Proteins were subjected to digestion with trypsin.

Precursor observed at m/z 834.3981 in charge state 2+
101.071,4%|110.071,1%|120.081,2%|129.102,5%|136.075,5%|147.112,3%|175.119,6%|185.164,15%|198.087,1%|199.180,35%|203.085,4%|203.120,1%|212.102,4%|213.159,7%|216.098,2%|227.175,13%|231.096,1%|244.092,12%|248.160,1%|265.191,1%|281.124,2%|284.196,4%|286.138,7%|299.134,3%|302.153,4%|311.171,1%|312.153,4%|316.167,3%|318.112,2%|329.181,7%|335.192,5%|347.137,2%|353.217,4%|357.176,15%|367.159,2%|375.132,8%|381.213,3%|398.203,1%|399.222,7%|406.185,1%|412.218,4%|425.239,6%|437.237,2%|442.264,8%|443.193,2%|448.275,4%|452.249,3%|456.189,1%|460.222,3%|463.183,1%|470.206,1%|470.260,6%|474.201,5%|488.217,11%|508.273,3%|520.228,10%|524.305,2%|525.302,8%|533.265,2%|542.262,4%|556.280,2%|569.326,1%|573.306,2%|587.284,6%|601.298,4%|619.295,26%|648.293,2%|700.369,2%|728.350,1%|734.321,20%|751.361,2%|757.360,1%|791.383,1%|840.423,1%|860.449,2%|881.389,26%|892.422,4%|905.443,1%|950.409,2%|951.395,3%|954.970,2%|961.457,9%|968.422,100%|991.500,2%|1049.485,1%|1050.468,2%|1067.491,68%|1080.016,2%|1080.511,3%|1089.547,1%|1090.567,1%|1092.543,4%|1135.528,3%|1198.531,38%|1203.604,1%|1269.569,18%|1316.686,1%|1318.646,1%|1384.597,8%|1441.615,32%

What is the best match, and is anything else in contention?
LLGDAMVSFDVNC[Carbamidomethyl]AR [near certain]

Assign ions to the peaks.
120.081 = imm(F), 175.119 = y1, 199.180 = a2, 203.085 = internal AM, 227.175 = b2, 244.092 = internal GDA, 284.196 = b3, 286.138 = internal LGD, 302.153 = internal AMV, 318.112 = internal DAM, 357.176 = internal LGDA, 375.132 = internal GDAM, 381.213 = b4-H2O, 399.222 = b4, 406.185 = y3, 442.264 = a5, 452.249 = b5-H2O, 470.260 = b5, 520.228 = y4, 573.306 = a6, 601.298 = b6, 619.295 = y5, 700.369 = b7, 734.321 = y6, 881.389 = y7, 950.409 = y8-H2O, 951.395 = y8-NH3, 968.422 = y8, 1049.485 = b10, 1050.468 = y9-NH3, 1067.491 = y9, 1198.531 = y10, 1269.569 = y11, 1384.597 = y12, 1441.615 = y13

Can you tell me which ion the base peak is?
The peak at m/z 968.422 is the ion y8, which here means the last 8 residues (SFDVNCAR), charge 1+.